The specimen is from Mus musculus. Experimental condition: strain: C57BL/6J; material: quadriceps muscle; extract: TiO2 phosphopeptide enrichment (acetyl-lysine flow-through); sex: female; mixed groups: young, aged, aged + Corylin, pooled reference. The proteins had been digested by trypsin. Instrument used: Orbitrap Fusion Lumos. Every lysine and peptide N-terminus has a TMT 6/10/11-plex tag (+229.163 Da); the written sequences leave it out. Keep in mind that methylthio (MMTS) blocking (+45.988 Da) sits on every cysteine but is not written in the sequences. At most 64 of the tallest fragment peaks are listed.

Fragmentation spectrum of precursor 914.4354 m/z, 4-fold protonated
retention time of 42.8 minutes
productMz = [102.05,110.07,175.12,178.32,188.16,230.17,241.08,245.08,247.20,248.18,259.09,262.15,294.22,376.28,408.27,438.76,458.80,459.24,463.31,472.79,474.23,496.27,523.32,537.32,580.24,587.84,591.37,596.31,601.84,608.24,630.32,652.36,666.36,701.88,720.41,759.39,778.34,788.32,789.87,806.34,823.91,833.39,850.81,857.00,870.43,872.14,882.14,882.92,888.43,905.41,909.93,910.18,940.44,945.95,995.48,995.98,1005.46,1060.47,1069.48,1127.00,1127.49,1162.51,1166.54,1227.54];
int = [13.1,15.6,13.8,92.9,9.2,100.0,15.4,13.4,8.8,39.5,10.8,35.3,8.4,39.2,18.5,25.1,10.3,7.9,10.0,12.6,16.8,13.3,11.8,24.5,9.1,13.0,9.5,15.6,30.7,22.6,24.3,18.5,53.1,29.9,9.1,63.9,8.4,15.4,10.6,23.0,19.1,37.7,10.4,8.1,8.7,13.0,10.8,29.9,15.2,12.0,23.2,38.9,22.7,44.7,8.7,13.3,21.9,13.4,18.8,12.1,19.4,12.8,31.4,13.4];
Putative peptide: KVEEEQ(deam)EADEEDVSEEEAEDREGASK (confident, 99%)
Modifications: deamidation on Q6
Formula: C141[13C]12H243N34[15N]3O65
Monoisotopic mass: 3653.7160 Da
Mass error: -1.0 ppm
Bonds covered: 20 of 25
Protein's organism: Mus musculus
Precursor neutral mass: 3653.712 Da
Order taken from the database: V2-E3, A18-E19, G23-A24
Peak assignments:
immonium E: 102.05
tag ion: 230.17
internal EE-18: 241.08
internal DE: 245.08
internal EE: 259.09
b1(2+): 294.22
y1: 376.28
b3(2+): 408.27
y6(2+): 438.76
y2: 463.31
b4(2+): 472.79
y7(2+): 496.27
b5(2+): 537.32
y4: 591.37
y9(2+): 596.31
b6(2+): 601.84
b7(2+): 666.36
b8(2+): 701.88
y5: 720.41
b9(2+): 759.39
y12(2+): 789.87
b10(2+): 823.91
y13(2+): 833.39
y14(2+): 882.92
b11(2+): 888.43
p-18(4+): 909.93
p-17(4+): 910.18
y15(2+): 940.44
b12(2+): 945.95
b13(2+): 995.48
b13(2+) iso1: 995.98
y17-18(2+): 1060.47
y17(2+): 1069.48
y18(2+): 1127.00
y18(2+) iso1: 1127.49
y19(2+): 1162.51